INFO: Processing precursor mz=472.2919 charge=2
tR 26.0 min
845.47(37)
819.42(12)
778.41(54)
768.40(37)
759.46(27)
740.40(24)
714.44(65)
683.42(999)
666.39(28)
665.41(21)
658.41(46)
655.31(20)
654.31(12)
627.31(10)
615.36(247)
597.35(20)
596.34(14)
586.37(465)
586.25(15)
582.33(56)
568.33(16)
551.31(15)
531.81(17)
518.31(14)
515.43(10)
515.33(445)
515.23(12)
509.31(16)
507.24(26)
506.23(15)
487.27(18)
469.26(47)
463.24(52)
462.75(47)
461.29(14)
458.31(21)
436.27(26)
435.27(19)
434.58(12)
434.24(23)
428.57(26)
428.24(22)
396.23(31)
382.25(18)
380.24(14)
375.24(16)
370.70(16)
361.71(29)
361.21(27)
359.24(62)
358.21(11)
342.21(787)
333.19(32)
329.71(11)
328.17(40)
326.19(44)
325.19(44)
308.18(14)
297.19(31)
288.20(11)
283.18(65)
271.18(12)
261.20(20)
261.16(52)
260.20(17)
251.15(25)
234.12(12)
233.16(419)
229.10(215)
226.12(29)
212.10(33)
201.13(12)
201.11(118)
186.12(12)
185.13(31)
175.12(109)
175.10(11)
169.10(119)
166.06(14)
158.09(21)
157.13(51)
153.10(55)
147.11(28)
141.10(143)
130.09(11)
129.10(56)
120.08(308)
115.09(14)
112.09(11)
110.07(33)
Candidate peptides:
#1 FIPAGVAIR, probability 99%
Modifications: none
Chemical formula: C45H74N12O10
Precursor error: +4.4 ppm
Bond coverage: 7 of 8
Protein: Sulfatase (Amuc_0121, B2ULS2)
Protein positions: 450-458
Species: Akkermansia muciniphila
Measured neutral mass: 942.569 Da
Residues whose order the peaks leave open: F1-I2
Peak assignments: 112.09 is Imm-R-NH3 | 120.08 is Imm-F | 141.10 is internal PA-CO | 157.13 is internal AI-CO | 158.09 is y1-NH3 | 169.10 is internal PA | 175.12 is y1 | 185.13 is internal AI | 226.12 is internal PAG | 233.16 is a2 | 261.16 is b2 | 271.18 is y2-NH3 | 288.20 is y2 | 325.19 is internal PAGV | 342.21 is y7++ | 358.21 is b3 | 359.24 is y3 | 396.23 is internal PAGVA | 458.31 is y4 | 509.31 is internal PAGVAI | 515.33 is y5 | 586.37 is y6 | 666.39 is y7-NH3 | 683.42 is y7

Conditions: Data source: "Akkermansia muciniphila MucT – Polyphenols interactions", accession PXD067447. Source species: Akkermansia muciniphila ATCC BAA-835. Sample details: strain: MucT (ATCC BAA-835); material: cells; medium: basal medium; treatment: vehicle control; time: 21 h. Digestion protease: trypsin. Fragment spectra were generated by HCD and measured on Orbitrap Exploris 480.